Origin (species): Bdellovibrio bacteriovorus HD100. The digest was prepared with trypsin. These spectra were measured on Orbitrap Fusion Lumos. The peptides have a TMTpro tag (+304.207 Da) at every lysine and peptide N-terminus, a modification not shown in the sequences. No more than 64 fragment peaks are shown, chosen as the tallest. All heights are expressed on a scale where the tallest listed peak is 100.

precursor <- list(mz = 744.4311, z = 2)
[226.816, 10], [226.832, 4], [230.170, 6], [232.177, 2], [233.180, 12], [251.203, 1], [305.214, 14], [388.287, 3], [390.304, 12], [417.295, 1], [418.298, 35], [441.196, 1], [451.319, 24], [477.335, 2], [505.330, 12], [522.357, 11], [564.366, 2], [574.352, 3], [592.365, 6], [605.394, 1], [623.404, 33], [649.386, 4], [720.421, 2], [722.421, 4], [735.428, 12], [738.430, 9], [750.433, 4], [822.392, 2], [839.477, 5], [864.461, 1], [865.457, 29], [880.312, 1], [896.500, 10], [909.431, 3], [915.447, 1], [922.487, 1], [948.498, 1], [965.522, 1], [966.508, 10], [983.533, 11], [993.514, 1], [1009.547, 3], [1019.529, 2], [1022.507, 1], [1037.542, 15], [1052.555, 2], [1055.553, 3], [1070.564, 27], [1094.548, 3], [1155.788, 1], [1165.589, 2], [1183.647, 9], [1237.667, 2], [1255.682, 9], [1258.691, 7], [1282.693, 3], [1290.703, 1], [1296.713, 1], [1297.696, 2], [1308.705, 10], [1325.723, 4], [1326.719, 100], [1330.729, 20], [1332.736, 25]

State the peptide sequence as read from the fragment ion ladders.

The precursor ion (m/z 744.4311, charge 2+) has a neutral mass of 1486.848 Da.

y series from the C-terminal end, starting value H2O + H+ (19.018):
y1 451.319: +432.301 = K(+304.21)
y2 522.357: +71.038 = A
y3 623.404: +101.047 = T
y4 738.430: +115.026 = D
y5 839.477: +101.047 = T
y6 896.500: +57.023 = G
y7 983.533: +87.033 = S
y8 1070.564: +87.031 = S
The last y ion falls 417.29 short of MH+, which corresponds to L/I with the terminal +304.21

Reading the b ions from the N-terminus, with a proton (1.007) as the start:
b1 418.298: +417.291 = L/I with the terminal +304.21
b2 505.330: +87.032 = S
b3 592.365: +87.035 = S
b4 649.386: +57.021 = G
b5 750.433: +101.047 = T
b6 865.457: +115.024 = D
b7 966.508: +101.051 = T
b8 1037.542: +71.034 = A
Mass difference, last b ion to MH+ minus H2O: 432.30 = K(+304.21)

The spectrum matches LSSGTDTAK, whose calculated mass is 1486.849 Da. The mass differences alone cannot distinguish L from I.

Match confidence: confident
Peak labels: 305.214 (cleaved tag) | 390.304 (a1) | 418.298 (b1) | 451.319 (y1) | 477.335 (a2) | 505.330 (b2) | 522.357 (y2) | 564.366 (a3) | 574.352 (b3-H2O) | 592.365 (b3) | 605.394 (y3-H2O) | 623.404 (y3) | 649.386 (b4) | 720.421 (y4-H2O) | 735.428 (p-H2O²⁺) | 738.430 (y4) | 750.433 (b5) | 839.477 (y5) | 865.457 (b6) | 896.500 (y6) | 948.498 (b7-H2O) | 965.522 (y7-H2O) | 966.508 (b7) | 983.533 (y7) | 1009.547 (a8) | 1019.529 (b8-H2O) | 1037.542 (b8) | 1052.555 (y8-H2O) | 1070.564 (y8)